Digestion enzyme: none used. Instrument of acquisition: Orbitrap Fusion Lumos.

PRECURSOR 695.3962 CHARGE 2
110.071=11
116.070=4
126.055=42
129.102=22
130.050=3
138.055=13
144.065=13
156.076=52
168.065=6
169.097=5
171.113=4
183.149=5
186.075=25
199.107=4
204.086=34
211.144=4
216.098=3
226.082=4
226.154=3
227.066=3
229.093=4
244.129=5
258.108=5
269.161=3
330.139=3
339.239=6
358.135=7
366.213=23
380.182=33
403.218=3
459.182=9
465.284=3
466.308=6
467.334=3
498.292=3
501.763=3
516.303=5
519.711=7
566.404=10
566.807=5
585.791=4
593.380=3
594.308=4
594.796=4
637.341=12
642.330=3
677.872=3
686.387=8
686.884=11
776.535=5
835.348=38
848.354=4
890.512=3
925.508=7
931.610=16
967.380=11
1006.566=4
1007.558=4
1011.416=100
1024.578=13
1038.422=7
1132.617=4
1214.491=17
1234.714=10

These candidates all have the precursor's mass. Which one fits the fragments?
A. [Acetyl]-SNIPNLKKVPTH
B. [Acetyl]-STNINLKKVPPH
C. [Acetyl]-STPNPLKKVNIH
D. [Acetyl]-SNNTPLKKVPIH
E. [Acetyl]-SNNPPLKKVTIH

D ([Acetyl]-SNNTPLKKVPIH). Number of matched b and y ions: 3 for A, 3 for B, 4 for C, 13 for D and 5 for E.

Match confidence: almost certain, 99%
Peak assignments: 110.071 immonium H, 130.050 b1, 156.076 y1, 216.098 a2, 226.082 b2-H2O, 227.066 b2-NH3, 269.161 y2, 330.139 a3, 339.239 internal PLK, 358.135 b3, 366.213 y3, 459.182 b4, 465.284 y4, 466.308 y8²⁺, 467.334 internal PLKK, 566.404 internal PLKKV, 593.380 y5, 686.387 parent-H2O²⁺, 686.884 parent-NH3²⁺, 925.508 b8, 931.610 y8, 1006.566 b9-H2O, 1007.558 b9-NH3, 1024.578 b9, 1234.714 b11